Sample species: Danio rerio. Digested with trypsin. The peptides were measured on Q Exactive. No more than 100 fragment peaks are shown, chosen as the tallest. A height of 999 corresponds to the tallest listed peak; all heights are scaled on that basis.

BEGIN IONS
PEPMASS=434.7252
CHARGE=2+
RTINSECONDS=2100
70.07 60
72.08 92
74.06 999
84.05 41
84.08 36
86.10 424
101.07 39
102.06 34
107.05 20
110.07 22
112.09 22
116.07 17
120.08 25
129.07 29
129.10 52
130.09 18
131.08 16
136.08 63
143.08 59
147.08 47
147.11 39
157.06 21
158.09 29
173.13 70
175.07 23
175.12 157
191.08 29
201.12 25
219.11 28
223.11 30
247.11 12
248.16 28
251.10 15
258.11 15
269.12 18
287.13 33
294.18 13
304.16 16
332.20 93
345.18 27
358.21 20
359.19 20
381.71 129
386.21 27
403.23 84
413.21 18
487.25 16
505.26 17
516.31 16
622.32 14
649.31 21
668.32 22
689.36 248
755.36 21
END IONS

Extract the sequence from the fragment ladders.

A neutral mass of 867.436 Da follows from the precursor at m/z 434.7252 with charge 2+.

Beginning at water plus a proton (19.018), read the y ions from the C-terminus:
y1 147.11: +128.09 = K
y2 248.16: +101.05 = T
y4 505.26: +257.10 = a gap that may be A + W, or C(+57.02) + P, or E + Q (this step gives no order)
y5 668.32: +163.06 = Y
y6 755.36: +87.04 = S
From the last y ion to the intact peptide (MH+): 113.08 = L/I

Sequence with mass gaps: LSY[257.10]TK. Each L may be isoleucine.

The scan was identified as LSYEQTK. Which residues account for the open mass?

Gap 257.10 -> EQ (257.101)
The peptide's calculated mass is 867.434 Da.

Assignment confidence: confident
Matched peaks:
Imm-T	74.06
Imm-E-18	84.05
Imm-K-17	84.08
Imm-L/I	86.10
Imm-Q	101.07
Imm-E	102.06
y1-18	129.10
y1-17	130.09
Imm-Y	136.08
y1	147.11
a2	173.13
b2	201.12
y2	248.16
y3-18	358.21
y3-17	359.19
y4-18	487.25
y4	505.26
y5	668.32
y6	755.36